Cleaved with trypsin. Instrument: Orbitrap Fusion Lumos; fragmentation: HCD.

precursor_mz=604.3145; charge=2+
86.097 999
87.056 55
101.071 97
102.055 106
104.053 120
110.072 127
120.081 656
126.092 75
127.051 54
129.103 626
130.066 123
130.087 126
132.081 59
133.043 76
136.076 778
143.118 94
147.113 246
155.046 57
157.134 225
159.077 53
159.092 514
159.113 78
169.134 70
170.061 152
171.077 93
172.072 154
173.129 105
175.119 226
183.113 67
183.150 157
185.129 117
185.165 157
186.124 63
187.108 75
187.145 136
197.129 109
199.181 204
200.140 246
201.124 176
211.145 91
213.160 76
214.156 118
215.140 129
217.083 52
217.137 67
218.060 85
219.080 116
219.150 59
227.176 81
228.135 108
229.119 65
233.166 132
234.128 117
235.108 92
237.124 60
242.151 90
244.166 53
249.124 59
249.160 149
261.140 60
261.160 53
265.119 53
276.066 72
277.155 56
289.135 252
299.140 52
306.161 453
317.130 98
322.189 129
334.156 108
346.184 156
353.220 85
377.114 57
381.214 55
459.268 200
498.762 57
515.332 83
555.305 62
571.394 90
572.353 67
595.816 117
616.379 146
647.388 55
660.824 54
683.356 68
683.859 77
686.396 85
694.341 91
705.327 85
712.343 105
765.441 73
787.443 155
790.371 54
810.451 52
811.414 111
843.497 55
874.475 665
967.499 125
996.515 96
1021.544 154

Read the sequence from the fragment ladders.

The precursor sits at m/z 604.3145 with charge 2+, so the neutral mass is 1206.614 Da.

y-ion ladder, read starting at the C-terminus, from H2O plus a proton (19.018):
y1 175.119: +156.101 = R
y3 346.184: +171.065 = a gap, perhaps G + N
y4 459.268: +113.084 = L/I
y5 572.353: +113.085 = L/I
y6 686.396: +114.043 = N
y7 787.443: +101.047 = T
y8 874.475: +87.032 = S
y9 1021.544: +147.069 = F
Going from the last y ion to the whole peptide (MH+): 186.08 = W

What the steps support is WFSTNLL<gap 171.065>R; they leave the rest open. L stands for leucine or isoleucine, which have the same mass.

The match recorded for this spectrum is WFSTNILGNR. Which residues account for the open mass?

Gap 171.065 -> GN (171.064)
Total: 1206.615 Da calculated, 1206.614 Da from the precursor.

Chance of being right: 99%
Ion assignments:
86.10	immonium L/I
87.06	immonium N
120.08	immonium F
159.09	immonium W
175.12	y1+
306.16	a2+
334.16	b2+
346.18	y3+
459.27	y4+
572.35	y5+
686.40	y6+
787.44	y7+
874.48	y8+
1021.54	y9+